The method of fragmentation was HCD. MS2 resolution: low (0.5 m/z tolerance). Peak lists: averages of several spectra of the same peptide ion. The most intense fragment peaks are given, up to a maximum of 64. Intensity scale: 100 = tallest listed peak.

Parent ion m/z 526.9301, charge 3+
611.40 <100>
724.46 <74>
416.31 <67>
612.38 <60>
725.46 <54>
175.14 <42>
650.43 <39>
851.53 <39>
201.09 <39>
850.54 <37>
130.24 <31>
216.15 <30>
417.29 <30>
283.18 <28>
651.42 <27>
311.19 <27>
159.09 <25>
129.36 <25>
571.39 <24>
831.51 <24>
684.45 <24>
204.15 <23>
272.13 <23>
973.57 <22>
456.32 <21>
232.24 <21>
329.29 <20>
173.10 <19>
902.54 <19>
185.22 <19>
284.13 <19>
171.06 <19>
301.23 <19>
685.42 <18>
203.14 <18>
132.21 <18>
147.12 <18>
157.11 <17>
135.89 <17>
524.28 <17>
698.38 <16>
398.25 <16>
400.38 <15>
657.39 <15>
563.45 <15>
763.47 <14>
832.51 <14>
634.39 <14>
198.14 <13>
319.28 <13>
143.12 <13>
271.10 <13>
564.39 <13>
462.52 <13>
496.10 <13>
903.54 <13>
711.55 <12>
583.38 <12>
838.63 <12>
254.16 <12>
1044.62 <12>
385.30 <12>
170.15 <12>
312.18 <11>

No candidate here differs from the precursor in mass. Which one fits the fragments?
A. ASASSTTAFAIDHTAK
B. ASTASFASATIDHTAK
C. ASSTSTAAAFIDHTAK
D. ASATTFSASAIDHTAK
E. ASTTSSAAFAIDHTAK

C
Tally of matched b and y ions: 8 for A, 6 for B, 11 for C, 6 for D and 9 for E.

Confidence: very strong
Identified fragments: 147.12 (y1), 159.09 (b2), 301.23 (y3-H2O), 319.28 (y3), 416.31 (y7^2 or b5-H2O), 456.32 (y4), 571.39 (y5), 684.45 (y6), 831.51 (y7), 832.51 (y7 iso1), 902.54 (y8), 903.54 (y8 iso1), 973.57 (y9), 1044.62 (y10)